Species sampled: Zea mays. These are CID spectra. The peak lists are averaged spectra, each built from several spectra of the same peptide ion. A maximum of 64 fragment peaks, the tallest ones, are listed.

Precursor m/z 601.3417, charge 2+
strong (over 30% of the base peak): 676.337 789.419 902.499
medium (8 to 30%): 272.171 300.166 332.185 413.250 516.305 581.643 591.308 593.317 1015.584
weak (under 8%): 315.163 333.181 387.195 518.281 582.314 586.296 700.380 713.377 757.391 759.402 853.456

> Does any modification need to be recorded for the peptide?
Yes, it carries carbamidomethylation on C5.

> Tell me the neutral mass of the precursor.
Neutral mass: 1200.669 Da; formula: (m/z − 1.00728) × 2.

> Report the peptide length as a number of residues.
It has 10 residues.

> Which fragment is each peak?
a2+: 272.17
b2+: 300.17
y3-NH3+: 315.16
y3+: 332.19
int(LLC[Carbamidomethyl]): 387.20
b3+: 413.25
y5+: 516.31
y6+: 676.34
b6+: 757.39
y7+: 789.42
y8+: 902.50
y9+: 1015.58

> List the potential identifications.
  WLLLC[Carbamidomethyl]AIQGK (prob. 0.99)

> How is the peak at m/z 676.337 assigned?
The ion y6+ gives the peak at m/z 676.337; it corresponds to the last 6 residues (CAIQGK), charge 1+.

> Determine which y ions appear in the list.
y3, y5, y6, y7, y8 and y9.